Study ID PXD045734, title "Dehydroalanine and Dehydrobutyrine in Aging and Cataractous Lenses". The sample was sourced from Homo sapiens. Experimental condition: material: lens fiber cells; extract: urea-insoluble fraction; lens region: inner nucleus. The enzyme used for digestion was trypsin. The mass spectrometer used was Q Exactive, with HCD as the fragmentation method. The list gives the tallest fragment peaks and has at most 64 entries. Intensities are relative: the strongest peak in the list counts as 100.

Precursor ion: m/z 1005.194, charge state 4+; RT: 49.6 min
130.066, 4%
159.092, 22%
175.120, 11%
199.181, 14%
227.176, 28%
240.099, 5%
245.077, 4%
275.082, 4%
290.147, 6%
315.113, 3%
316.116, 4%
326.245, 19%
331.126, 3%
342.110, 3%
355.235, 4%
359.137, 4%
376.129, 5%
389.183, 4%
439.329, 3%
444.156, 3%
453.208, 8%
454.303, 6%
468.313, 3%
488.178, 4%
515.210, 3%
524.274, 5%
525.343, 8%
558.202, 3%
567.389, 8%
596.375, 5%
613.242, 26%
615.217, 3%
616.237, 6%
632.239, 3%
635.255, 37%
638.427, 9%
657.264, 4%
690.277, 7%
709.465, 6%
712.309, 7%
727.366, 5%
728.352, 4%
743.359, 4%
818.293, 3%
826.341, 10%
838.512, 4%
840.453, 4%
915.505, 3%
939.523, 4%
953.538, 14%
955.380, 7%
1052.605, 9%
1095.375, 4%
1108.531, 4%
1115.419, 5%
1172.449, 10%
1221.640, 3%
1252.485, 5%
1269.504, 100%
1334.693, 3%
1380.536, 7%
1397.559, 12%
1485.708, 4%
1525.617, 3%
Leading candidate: ILVLGAAAEDVWGDEQSDFTC[Carbamidomethyl]NTQQPGC[Carbamidomethyl]ENVC[Carbamidomethyl]YDR, 0.99
Modified residues: carbamidomethylation on C21, carbamidomethylation on C28 and carbamidomethylation on C32; Elemental formula: C168H253N47O62S3; Monoisotopic mass: 4016.7251 Da; Intensity explained: 77%; Bond coverage: 19 of 34; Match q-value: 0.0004; Source protein: Gap junction alpha-3 protein (GJA3, Q9Y6H8); Location: 34-68; Species: Homo sapiens; Residues the ladder does not order: G5-A6, W12-T23, C28-N30
What each peak is: imm. W = 159.092; y(1) = 175.120; a(2) = 199.181; b(2) = 227.176; internal-ED = 245.077; internal-C[Carbamidomethyl]N = 275.082; y(2) = 290.147; internal-PGC[Carbamidomethyl] = 315.113; internal-AED = 316.116; b(3) = 326.245; internal-QSD = 331.126; internal-WGD = 359.137; internal-TC[Carbamidomethyl]N = 376.129; b(4) = 439.329; internal-PGC[Carbamidomethyl]E = 444.156; y(3) = 453.208; internal-WGDE = 488.178; internal-PGC[Carbamidomethyl]EN = 558.202; b(6) = 567.389; y(4) = 613.242; y(10) 2+ = 635.255; b(7) = 638.427; internal-PGC[Carbamidomethyl]ENV = 657.264; y(11)-H2O 2+ = 690.277; b(8) = 709.465; y(5) = 712.309; b(9) = 838.512; b(10) = 953.538; b(11) = 1052.605; y(8) = 1115.419; y(9) = 1172.449; y(10)-NH3 = 1252.485; y(10) = 1269.504; y(11)-NH3 = 1380.536; y(11) = 1397.559; y(12) = 1525.617